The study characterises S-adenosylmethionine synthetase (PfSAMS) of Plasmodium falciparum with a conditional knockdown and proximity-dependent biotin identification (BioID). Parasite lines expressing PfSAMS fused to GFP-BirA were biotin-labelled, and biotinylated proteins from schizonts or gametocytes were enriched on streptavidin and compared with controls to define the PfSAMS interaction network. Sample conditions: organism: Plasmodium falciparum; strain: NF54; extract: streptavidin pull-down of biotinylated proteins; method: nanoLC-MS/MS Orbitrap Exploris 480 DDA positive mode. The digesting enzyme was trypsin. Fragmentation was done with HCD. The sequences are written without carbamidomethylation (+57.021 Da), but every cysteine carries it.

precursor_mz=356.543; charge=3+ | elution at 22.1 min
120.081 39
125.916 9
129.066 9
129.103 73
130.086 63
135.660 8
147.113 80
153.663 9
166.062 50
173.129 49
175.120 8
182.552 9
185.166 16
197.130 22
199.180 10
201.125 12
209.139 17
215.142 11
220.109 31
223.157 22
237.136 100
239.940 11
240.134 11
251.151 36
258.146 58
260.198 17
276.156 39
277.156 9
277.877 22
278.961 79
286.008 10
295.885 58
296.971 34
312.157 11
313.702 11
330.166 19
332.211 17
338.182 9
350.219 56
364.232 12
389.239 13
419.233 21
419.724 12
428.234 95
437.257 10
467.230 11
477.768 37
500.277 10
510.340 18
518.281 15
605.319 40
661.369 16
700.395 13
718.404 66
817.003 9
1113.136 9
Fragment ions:
ion	m/z
y1	147.113
y2	276.156
y3	389.239
y4	518.281
y5	605.319
y6	718.404
y7++	428.234
y8++	477.768
b3	350.219
y1-H2O	129.103
y1-NH3	130.086
y2-H2O	258.146
y4-H2O	500.277
y6-H2O	700.395
y7-H2O++	419.233
y7-NH3++	419.724
b3-H2O	332.211
b6-H2O	661.369
a2	185.166
int(LS-CO)	173.129
int(LS)	201.125
int(VH-CO)	209.139
int(HL-CO)	223.157
int(VH)	237.136
int(HL)	251.151
int(LSE-H2O)	312.157
int(LSE)	330.166
int(HLS)	338.182
int(HLSE)	467.230
Putative IDs:
- LVHLSEIEK (0.99)
Explained intensity: 66%; Measured neutral mass: 1066.607 Da